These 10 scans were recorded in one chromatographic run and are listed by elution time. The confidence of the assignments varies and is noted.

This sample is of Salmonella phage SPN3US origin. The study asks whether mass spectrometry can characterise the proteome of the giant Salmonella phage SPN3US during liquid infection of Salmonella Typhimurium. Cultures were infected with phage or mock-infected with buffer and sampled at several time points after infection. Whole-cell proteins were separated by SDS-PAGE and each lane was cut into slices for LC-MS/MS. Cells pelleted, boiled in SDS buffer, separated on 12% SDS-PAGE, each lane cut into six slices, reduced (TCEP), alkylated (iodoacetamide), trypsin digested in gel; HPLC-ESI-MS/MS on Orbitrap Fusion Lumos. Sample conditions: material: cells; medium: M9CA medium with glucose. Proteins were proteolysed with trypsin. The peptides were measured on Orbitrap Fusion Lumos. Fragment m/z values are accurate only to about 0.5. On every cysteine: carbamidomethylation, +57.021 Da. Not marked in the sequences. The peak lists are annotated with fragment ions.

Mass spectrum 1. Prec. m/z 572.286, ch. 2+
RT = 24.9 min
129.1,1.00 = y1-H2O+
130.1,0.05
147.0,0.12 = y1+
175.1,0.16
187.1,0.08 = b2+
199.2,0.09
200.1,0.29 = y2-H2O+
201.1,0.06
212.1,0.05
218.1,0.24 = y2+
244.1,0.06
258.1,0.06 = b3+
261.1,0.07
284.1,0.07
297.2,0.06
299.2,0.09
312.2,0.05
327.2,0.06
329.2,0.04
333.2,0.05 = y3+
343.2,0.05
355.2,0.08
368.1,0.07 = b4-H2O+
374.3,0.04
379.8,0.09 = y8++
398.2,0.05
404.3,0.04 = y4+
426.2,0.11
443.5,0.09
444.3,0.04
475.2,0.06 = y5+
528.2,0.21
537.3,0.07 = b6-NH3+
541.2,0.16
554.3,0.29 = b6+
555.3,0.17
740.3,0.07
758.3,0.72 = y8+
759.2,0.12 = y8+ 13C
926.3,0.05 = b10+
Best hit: ADAKPADAADAK [leaning, 80%]; alternatively ADAKPDAAADAK [doubtful, 15%]
More than one sequence is compatible with the scan.

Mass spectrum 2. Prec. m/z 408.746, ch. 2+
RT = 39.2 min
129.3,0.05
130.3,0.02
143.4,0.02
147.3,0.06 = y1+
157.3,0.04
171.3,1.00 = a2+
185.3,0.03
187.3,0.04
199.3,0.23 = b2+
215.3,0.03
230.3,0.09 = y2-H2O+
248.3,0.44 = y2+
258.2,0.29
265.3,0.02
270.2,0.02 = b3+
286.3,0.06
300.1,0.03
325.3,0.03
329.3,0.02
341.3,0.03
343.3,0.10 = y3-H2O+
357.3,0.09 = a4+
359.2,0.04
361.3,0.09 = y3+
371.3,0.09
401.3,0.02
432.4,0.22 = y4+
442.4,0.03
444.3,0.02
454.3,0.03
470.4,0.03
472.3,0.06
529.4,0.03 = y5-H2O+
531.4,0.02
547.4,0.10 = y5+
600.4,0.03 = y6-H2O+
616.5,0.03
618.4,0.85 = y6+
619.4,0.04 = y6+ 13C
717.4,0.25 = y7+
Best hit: VVADAITK [fairly confident, 95%]
Elemental formula: C36H65N9O12

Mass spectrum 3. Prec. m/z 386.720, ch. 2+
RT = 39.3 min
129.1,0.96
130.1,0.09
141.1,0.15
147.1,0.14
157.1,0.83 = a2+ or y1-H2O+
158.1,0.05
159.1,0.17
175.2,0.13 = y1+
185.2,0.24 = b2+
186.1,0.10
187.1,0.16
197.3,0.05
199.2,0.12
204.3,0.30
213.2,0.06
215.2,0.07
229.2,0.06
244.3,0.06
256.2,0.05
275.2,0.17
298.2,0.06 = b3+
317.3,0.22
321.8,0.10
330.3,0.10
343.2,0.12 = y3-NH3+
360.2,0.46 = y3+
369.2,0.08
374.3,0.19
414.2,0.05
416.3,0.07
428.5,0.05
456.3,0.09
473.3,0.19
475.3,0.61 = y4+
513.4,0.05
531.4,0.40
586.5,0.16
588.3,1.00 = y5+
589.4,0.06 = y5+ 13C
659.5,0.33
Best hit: ALIDNAR [fairly confident, 90%]
Elemental formula: C32H57N11O11

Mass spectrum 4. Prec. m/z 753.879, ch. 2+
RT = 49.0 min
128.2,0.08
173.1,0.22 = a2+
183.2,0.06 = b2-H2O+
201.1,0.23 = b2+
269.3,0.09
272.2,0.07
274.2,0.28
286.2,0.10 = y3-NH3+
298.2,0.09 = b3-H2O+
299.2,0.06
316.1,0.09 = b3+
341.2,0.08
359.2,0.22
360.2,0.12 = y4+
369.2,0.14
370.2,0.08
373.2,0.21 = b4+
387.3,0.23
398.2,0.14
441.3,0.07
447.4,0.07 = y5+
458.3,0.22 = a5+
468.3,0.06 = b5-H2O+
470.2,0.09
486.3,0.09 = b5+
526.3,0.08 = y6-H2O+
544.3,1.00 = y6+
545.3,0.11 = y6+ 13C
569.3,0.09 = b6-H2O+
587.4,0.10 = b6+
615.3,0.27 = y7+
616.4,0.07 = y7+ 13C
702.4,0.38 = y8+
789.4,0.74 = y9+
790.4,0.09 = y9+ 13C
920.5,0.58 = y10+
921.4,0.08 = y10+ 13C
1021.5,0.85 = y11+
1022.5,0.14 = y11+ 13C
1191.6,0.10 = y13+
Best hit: VTDGLTMSSAPSGGVK [confident, 99%]
Elemental formula: C62H107N17O24S

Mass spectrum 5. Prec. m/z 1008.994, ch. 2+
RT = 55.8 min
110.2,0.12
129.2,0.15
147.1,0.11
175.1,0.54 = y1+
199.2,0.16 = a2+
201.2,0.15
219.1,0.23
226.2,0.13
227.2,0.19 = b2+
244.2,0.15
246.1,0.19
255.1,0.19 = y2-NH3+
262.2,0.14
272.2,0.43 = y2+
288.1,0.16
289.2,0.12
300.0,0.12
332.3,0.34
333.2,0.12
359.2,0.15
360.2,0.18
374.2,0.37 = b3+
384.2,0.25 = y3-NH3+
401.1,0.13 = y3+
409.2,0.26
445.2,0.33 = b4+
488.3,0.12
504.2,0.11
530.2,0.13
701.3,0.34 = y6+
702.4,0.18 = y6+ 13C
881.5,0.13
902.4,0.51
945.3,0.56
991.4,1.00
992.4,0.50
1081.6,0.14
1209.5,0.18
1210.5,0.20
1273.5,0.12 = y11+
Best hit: LLM[+15.9949]AIGEPNM[+15.9949]VDTAQEPR [fairly confident, 90%]
Elemental formula: C84H141N23O30S2

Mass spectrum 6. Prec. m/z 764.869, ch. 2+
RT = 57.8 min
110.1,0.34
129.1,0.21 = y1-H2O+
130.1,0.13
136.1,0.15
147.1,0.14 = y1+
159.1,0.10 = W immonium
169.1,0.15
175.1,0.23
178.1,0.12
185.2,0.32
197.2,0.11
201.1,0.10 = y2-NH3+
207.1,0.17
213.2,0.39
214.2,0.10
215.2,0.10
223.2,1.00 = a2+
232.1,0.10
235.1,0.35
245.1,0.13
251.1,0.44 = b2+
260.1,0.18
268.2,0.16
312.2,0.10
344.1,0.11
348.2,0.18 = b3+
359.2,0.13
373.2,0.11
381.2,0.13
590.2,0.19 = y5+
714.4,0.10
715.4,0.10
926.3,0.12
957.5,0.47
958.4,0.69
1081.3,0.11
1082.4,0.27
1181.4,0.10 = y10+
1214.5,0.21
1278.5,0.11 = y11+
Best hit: HIPMVVM[+15.9949]DWGEAK [tentative, 60%]; alternatively HIPM[+15.9949]VVMDWGEAK [doubtful, 30%]
Too few site-determining ions to place the modification firmly.

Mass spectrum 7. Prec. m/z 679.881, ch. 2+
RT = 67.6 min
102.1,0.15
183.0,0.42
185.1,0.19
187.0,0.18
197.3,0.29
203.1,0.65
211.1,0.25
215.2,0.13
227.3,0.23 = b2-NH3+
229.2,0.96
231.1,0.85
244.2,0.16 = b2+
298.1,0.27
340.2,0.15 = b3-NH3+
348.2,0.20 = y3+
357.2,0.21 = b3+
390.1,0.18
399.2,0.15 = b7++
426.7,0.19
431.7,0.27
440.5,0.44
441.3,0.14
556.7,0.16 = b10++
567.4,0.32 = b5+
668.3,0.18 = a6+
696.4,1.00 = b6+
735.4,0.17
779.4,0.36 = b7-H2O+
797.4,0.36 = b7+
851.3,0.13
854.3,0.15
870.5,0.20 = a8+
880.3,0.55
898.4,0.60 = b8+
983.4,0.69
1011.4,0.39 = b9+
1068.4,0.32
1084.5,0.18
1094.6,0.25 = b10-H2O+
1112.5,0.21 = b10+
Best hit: SRLPLETTLTEV [confident, 99%]
Elemental formula: C59H103N15O21

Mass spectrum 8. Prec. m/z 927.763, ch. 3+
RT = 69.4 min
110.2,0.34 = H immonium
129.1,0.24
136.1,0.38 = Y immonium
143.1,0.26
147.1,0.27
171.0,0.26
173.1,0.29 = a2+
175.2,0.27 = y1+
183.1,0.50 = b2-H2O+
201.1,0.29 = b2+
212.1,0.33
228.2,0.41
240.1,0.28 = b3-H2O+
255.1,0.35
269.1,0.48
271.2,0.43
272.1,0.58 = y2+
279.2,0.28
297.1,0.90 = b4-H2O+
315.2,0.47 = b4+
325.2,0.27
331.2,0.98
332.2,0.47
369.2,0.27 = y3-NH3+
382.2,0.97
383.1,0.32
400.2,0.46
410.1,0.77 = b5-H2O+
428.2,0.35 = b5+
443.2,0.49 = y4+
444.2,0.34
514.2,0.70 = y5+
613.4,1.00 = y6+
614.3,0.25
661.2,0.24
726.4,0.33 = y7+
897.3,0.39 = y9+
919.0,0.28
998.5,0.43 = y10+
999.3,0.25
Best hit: EAGGIVSDFTGGHNYMM[+15.9949]TGNIVAGNPR [tentative, 45%]; alternatively EAGGIVSDFTGGHNYM[+15.9949]MTGNIVAGNPR [tentative, 45%]
Too few site-determining ions to place the modification firmly.

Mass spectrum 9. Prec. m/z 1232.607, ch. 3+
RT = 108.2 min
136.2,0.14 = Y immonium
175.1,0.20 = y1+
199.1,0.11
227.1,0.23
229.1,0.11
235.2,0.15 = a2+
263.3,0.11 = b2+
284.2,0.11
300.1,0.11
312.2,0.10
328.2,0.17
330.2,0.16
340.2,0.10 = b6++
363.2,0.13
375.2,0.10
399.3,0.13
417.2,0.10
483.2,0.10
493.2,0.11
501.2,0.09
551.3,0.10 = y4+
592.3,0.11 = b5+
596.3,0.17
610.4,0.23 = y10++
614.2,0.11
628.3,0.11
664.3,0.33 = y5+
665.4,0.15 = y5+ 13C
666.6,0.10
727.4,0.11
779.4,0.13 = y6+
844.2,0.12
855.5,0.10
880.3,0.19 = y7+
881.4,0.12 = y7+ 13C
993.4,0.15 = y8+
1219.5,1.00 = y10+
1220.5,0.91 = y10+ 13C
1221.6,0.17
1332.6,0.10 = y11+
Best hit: VYSELSQIAYHEDLDAIDETALPEITDLTFQR [fairly confident, 90%]
Elemental formula: C164H251N39O58

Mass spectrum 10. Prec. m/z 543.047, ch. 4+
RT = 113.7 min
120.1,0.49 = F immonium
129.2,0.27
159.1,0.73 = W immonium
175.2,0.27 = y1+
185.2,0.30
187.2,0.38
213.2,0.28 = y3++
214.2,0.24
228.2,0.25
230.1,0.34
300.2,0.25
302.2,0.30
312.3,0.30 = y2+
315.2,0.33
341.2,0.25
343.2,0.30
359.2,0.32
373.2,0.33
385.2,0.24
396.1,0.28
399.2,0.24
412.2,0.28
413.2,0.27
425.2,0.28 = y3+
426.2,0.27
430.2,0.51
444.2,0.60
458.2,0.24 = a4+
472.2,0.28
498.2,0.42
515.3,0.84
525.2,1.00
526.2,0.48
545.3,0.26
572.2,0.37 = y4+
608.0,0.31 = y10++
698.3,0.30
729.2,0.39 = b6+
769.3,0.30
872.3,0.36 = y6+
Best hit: M[+15.9949]LKPNELITGALNWFLHR [fairly confident, 90%]
Elemental formula: C100H157N27O25S